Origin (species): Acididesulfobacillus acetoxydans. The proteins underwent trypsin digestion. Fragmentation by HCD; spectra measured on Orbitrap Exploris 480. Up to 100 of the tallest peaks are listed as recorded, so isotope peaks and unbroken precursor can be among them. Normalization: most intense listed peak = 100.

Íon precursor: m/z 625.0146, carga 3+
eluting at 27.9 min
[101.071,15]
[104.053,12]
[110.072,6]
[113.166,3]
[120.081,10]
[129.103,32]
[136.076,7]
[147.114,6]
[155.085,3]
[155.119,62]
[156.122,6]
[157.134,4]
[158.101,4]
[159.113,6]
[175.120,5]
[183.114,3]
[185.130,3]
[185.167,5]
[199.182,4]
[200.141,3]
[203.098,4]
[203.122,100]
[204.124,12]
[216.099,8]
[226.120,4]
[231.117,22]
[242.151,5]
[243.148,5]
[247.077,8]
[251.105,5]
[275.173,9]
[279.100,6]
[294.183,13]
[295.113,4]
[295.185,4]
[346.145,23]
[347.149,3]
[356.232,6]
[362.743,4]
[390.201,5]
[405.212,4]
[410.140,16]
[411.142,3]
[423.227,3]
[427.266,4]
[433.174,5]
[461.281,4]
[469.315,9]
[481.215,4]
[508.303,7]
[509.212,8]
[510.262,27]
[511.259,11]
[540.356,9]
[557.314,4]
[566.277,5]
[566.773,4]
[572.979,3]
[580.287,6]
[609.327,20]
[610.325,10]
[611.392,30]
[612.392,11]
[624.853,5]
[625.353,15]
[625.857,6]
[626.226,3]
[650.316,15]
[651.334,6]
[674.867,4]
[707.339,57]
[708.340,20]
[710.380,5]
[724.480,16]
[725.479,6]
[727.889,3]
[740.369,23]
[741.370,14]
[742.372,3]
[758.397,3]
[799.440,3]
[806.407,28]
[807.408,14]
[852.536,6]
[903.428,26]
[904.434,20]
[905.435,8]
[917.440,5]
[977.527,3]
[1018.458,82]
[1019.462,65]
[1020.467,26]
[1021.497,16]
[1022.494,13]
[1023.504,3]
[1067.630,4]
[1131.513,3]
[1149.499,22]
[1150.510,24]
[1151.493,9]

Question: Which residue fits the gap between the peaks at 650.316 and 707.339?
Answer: gap=57.023; residue=glycine (G); residue mass=57.021

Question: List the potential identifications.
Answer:
1. NKLLAALQSQVGPYDAGK - firm, 99%

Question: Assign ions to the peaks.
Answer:
- imm(Q), 101.071
- y1-H2O+, 129.103
- imm(Y), 136.076
- y1+, 147.114
- b2-NH3+, 226.120
- b2+, 243.148
- y3+, 275.173
- b3+, 356.232
- b7++, 362.743
- y4+, 390.201
- int. GPYD, 433.174
- b9-H2O++, 461.281
- b4+, 469.315
- y10++, 511.259
- b5+, 540.356
- y11-H2O++, 566.277
- y11-H2O++ 13C, 566.773
- b6+, 611.392
- b6+ 13C, 612.392
- y6+, 650.316
- y7+, 707.339
- y7+ 13C, 708.340
- b7+, 724.480
- b7+ 13C, 725.479
- y8+, 806.407
- y8+ 13C, 807.408
- b8+, 852.536
- y9-NH3+, 917.440
- y10+, 1021.497
- y10+ 13C, 1022.494
- y10+ 13C2, 1023.504
- b10+, 1067.630
Apparently also in the isolation window: VMDYMVSEFK (2+), giving b2+ 231.117, y2+ 294.183, b3+ 346.145, y3+ 423.227, b4+ 509.212, y4+ 510.262, y5+ 609.327, y6+ 740.369, y8+ 1018.458, y9+ 1149.499